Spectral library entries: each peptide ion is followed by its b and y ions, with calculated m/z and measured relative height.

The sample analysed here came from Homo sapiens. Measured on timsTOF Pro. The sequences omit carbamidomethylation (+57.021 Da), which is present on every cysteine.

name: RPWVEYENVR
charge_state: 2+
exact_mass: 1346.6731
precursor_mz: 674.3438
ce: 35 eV
mass: [254.16,274.19,388.23,440.24,517.27,539.31,668.35,680.34,809.38,831.41,908.45,960.46,1074.50,1094.53,1173.57,1191.58]
height: [40,44,43,37,32,45,100,81,35,89,34,45,21,8,63,53]
assignment: ["b2","y2","y3","b3","y4","b4","b5","y5","y6","b6","y7","b7","b8","y8","b9","y9"]

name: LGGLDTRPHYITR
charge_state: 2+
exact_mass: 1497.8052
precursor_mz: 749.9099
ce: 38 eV
mass: [228.13,389.25,552.31,689.37,713.39,786.43,947.51,1043.57,1110.57]
height: [100,43,78,47,82,48,37,62,28]
assignment: ["b3","y3","y4","y5","b7","y6","b9","y8","b10"]

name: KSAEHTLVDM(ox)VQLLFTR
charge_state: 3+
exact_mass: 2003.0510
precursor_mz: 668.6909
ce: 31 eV
mass: [327.66,423.24,438.77,491.25,536.32,553.27,564.77,569.80,619.33,649.40,654.32,678.33,777.46,791.42,866.47,876.53,938.49,981.50,1023.57,1128.54]
height: [47,24,47,26,21,15,13,45,63,100,44,35,37,12,30,15,20,13,29,6]
assignment: ["b6^2+","y3","y7^2+","b9^2+","y4","b5","b10^2+","y9^2+","y10^2+","y5","b6","b12^2+","y6","b14^2+","b8","y7","y16^2+","b9","y8","b10"]

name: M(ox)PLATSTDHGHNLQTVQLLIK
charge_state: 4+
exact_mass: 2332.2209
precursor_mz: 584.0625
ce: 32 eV
mass: [245.10,260.20,358.18,373.28,429.22,485.72,486.36,514.23,528.34,530.26,582.76,585.37,614.42,639.78,696.32,713.49,718.34,750.94,760.35,808.45,810.88,814.54,833.37,902.49,942.60,970.43,1027.45,1164.51]
height: [25,58,56,45,35,32,62,28,52,45,42,62,77,100,37,9,57,30,19,21,38,32,20,9,56,32,20,8]
assignment: ["b2","y2","b3","y3","b4","b9^2+","y4","b10^2+","y9^2+","b5","b11^2+","y10^2+","y5","b12^2+","b13^2+","y6","b7","y13^2+","b14^2+","y14^2+","b15^2+","y7","b8","y16^2+","y8","b9","b10","b11"]

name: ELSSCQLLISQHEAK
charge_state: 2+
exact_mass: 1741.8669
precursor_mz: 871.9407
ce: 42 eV
mass: [218.15,243.13,330.17,347.19,484.25,577.23,612.31,699.34,705.29,812.43,818.37,925.51,931.46,1038.59,1044.54,1166.65,1326.68,1396.69,1500.75]
height: [30,26,34,31,34,14,20,100,23,44,35,16,22,28,14,19,12,13,16]
assignment: ["y2","b2","b3","y3","y4","b5","y5","y6","b6","y7","b7","y8","b8","y9","b9","y10","y11","b12","y13"]

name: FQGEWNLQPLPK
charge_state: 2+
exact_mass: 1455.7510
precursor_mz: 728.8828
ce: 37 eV
mass: [244.17,276.13,333.16,357.25,454.30,462.20,582.36,648.28,695.45,762.32,809.49,875.40,995.57,1003.46,1100.52,1124.61,1181.63,1213.60,1309.69]
height: [62,67,74,24,100,36,20,8,28,16,53,22,35,11,3,20,43,12,8]
assignment: ["y2","b2","b3","y3","y4","b4","y5","b5","y6","b6","y7","b7","y8","b8","b9","y9","y10","b10","y11"]

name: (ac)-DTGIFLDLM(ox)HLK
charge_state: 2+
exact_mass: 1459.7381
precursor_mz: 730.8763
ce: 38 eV
mass: [259.09,260.20,316.11,397.26,429.20,544.29,576.27,657.38,689.35,772.40,804.38,885.49,917.46,1032.55,1202.66,1303.71]
height: [35,10,31,100,61,57,54,44,22,44,5,12,6,25,15,5]
assignment: ["b2","y2","b3","y3","b4","y4","b5","y5","b6","y6","b7","y7","b8","y8","y10","y11"]

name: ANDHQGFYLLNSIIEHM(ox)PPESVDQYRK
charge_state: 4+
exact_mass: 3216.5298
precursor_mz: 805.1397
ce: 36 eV
mass: [404.72,438.17,448.24,467.20,523.74,561.28,566.23,580.28,594.34,609.81,637.30,709.36,751.86,770.32,793.90,808.43,816.38,872.92,895.46,929.46,933.38,972.98,1030.00,1046.47,1086.54,1159.55,1360.63]
height: [65,24,70,88,59,51,61,75,100,64,63,54,79,11,66,48,39,22,67,51,33,45,30,37,28,24,12]
assignment: ["y6^2+","b4","y7^2+","b8^2+","b9^2+","y9^2+","b5","b10^2+","y4","y10^2+","b11^2+","y5","y12^2+","b7","b14^2+","y6","y13^2+","y14^2+","y7","y15^2+","b8","y16^2+","y17^2+","b9","y18^2+","b10","b12"]

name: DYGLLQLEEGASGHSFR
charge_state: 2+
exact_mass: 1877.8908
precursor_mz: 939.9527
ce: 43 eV
mass: [336.12,409.22,449.20,546.28,562.29,603.30,690.33,690.35,761.37,803.43,818.39,932.47,947.43,1076.48,1189.56,1189.57,1317.62,1470.69]
height: [66,50,72,16,36,59,35,84,49,30,68,34,16,45,100,30,89,15]
assignment: ["b3","y3","b4","y4","b5","y5","y6","b6","y7","b7","y8","b8","y9","y10","y11","b11","y12","b14"]

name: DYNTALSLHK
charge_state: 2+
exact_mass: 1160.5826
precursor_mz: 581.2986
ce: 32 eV
mass: [279.10,284.17,393.14,397.26,484.29,494.19,565.23,597.37,668.41,678.31,769.46,883.50,1015.48]
height: [19,64,24,21,58,45,32,87,100,32,55,44,34]
assignment: ["b2","y2","b3","y3","y4","b4","b5","y5","y6","b6","y7","y8","b9"]

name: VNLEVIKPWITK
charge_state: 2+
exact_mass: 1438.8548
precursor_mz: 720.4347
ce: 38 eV
mass: [214.12,248.16,327.20,361.24,456.25,547.32,555.31,644.38,668.40,772.47,796.49,885.56,893.55,984.62,1079.62,1113.67,1192.71,1226.75]
height: [14,12,19,12,18,11,13,100,15,9,10,16,11,13,5,16,5,8]
assignment: ["b2","y2","b3","y3","b4","y4","b5","y5","b6","y6","b7","y7","b8","y8","b9","y9","b10","y10"]